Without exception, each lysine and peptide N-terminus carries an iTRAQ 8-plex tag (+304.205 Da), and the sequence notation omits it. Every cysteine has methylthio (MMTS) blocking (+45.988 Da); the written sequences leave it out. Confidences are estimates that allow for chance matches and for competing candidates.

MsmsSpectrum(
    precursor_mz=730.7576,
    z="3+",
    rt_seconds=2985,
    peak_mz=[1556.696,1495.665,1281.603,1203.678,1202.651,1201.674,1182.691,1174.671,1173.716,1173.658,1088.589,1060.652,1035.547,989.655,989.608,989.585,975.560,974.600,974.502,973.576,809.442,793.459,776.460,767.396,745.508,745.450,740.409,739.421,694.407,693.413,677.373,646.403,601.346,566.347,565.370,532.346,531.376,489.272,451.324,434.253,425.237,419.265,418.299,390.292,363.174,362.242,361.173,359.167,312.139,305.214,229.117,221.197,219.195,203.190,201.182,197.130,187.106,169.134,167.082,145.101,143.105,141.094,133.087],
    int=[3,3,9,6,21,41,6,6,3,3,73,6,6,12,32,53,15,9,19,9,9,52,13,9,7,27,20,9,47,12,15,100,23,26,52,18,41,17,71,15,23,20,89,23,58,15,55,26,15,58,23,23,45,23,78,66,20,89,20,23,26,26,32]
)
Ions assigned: {"305.21": "tag ion", "418.30": "b1", "425.24": "PVVE internal", "451.32": "y1", "531.38": "b2", "565.37": "y2", "646.40": "b3", "677.37": "y3-NH3", "694.41": "y3", "776.46": "y4-NH3", "793.46": "y4", "989.59": "y6", "1088.59": "b7", "1201.67": "b8"}
Sequence: ILDVNDNIPVVENK - 99%
Formula: C83[13C]14H164N24[15N]2O30 | Calculated monoisotopic mass: 2189.2517 Da | Matched intensity: 41% | Bonds covered: 9 of 13 | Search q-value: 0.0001 | Organism: Homo sapiens | Measured neutral mass: 2189.251 Da | Order not shown by the fragments: V4-N7, P9-V10

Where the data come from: The sample comes from Homo sapiens. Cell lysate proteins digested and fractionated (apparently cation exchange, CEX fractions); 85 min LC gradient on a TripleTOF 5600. The sample: strain: Calu-3; material: cells. enzyme=trypsin. The peptides were measured on TripleTOF 5600.